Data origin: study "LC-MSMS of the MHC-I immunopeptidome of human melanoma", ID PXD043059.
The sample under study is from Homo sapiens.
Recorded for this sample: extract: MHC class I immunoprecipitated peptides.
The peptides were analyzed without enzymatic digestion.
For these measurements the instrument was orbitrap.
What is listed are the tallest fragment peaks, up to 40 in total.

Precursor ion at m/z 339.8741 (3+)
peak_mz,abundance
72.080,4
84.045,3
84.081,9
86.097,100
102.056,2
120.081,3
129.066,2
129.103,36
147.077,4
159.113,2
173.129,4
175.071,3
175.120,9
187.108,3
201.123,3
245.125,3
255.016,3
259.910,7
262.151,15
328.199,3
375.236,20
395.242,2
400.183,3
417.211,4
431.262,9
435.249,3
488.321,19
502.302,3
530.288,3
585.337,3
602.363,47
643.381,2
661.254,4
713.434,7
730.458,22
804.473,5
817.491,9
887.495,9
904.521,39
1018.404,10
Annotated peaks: 86.097 = imm L/I; 602.363 = y5; 904.521 = y8; 730.458 = y6; 375.236 = y3; 488.321 = y4; 262.151 = y2; 817.491 = y7; 84.081 = imm K-NH3; 887.495 = y8-NH3; 175.120 = y1; 713.434 = y6-NH3; 173.129 = a2; 417.211 = int(SSKN); 147.077 = int(SS-CO); 530.288 = b5; 585.337 = y5-NH3; 175.071 = int(SS); 245.125 = y2-NH3; 201.123 = b2; 502.302 = a5; 643.381 = b6
Possible sequences:
1) ISSKNIISR - 99%
Molecular formula: C43H80N14O14
Theoretical neutral mass: 1016.5978 Da
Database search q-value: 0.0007
From protein: Protein SPT2 homolog (SPTY2D1, Q68D10)
Residues the ladder does not order: none